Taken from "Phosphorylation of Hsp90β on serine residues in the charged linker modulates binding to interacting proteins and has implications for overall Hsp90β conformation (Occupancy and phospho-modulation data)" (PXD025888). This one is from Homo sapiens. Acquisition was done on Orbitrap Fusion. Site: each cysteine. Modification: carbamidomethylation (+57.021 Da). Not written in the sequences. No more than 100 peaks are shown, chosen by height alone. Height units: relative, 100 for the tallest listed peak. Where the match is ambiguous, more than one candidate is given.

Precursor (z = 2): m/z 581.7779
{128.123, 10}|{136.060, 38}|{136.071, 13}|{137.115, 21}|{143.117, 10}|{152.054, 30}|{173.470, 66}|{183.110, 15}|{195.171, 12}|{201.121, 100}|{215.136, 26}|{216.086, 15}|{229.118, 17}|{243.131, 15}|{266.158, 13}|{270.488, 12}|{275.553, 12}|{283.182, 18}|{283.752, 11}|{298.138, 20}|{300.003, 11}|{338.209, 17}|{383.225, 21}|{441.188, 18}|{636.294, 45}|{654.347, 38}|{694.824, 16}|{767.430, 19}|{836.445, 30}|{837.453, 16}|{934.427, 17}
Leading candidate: DLS[Phospho]LEEIQK[Label:13C(6)15N(2)] (0.99)
Precursor mass error: +0.2 ppm | Share of listed intensity explained: 43%
Ions assigned: y1-H2O 137.115; a2 201.121; b2 229.118; y2-NH3 266.158; y2 283.182; b3-H3PO4 298.138; y5 654.347; y6 767.430; y7-H3PO4 836.445; y7-H3PO4 M+1 837.453; y7 934.427